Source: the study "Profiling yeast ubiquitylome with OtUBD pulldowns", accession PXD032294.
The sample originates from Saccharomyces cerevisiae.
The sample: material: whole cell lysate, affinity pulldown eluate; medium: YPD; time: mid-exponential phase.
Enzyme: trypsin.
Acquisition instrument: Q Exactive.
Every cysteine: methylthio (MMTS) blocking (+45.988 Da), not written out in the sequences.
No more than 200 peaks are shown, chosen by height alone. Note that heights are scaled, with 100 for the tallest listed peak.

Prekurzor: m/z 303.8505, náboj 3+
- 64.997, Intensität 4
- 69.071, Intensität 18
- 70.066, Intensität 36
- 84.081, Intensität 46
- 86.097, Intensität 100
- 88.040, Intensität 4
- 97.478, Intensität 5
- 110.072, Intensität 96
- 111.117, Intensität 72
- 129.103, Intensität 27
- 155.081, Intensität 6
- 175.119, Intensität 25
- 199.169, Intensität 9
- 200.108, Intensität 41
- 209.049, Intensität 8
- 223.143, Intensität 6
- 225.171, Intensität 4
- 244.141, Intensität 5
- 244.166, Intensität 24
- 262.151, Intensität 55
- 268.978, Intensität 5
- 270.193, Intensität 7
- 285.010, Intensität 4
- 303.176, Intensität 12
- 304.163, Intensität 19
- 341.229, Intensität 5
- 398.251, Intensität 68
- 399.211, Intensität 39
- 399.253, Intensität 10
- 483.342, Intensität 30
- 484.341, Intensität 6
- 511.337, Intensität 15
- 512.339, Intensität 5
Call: RIAGIHSR - confident
Modified residues: none | Molecular formula: C38H68N16O10 | Calculated monoisotopic mass: 908.5304 Da | Precursor mass error: -0.8 ppm | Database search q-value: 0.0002 | From protein: Elongation factor 3A (YEF3, P16521) | Residues: 796-803 | Protein's organism: Saccharomyces cerevisiae | Measured neutral mass: 908.530 Da
Matched peaks:
  175.119 y1
  262.151 y2
  399.211 y3
  200.108 y3^2
  270.193 b2
  341.229 b3
  398.251 b4
  511.337 b5
  244.141 y2-H2O
  483.342 a5
  86.097 imm. L/I
  110.072 imm. H
  399.253 b4 M+1
  484.341 a5 M+1
  512.339 b5 M+1